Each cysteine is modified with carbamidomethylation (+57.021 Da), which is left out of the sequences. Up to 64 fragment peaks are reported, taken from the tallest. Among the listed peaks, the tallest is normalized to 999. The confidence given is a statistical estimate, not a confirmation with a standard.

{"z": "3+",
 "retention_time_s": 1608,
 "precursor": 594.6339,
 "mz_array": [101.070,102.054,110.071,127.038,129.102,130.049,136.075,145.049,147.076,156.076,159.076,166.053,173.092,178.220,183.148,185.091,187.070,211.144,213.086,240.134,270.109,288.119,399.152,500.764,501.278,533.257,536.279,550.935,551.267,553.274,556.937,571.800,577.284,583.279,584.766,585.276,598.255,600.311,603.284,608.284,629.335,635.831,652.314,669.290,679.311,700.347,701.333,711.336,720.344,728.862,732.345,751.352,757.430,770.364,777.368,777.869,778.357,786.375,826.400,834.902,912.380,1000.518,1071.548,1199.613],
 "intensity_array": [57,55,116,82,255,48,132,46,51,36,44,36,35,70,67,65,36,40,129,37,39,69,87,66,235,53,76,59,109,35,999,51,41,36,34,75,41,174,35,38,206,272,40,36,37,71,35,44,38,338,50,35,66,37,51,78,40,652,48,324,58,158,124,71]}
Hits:
1. IPDGEAGAAGGEKQGPTRA, probability 0.99
Elemental formula: C73H120N24O28; Mass error: +5.3 ppm; Share of listed intensity explained: 72%; Observed mass: 1780.880 Da; Residues the ladder does not order: G10-E12, G15-A19
Fragment ions:
101.070  immonium Q
102.054  immonium E
159.076  internal GE-28
183.148  a2
185.091  internal PD-28
187.070  internal GE
211.144  b2
213.086  internal PD
270.109  internal PDG
399.152  internal PDGE
500.764  y10(2+)
501.278  y5
536.279  y11(2+)
556.937  y18(3+)
571.800  y12(2+)
577.284  b13(2+)
583.279  b6
600.311  y13(2+)
629.335  y6
635.831  y14(2+)
700.347  y15(2+)
711.336  b8
720.344  y16-17(2+)
728.862  y16(2+)
757.430  y7
777.368  y17-18(2+)
777.869  y17-17(2+)
786.375  y17(2+)
826.400  y18-17(2+)
834.902  y18(2+)
1000.518  y10
1071.548  y11
1199.613  y13

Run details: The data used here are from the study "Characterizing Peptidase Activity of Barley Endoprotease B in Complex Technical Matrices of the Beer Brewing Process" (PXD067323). Species in the dataset: Hordeum vulgare subsp. vulgare and Komagataella phaffii. The analysis was done without digesting the sample with a protease. Tandem mass spectra were obtained on Orbitrap Fusion Lumos by means of HCD fragmentation.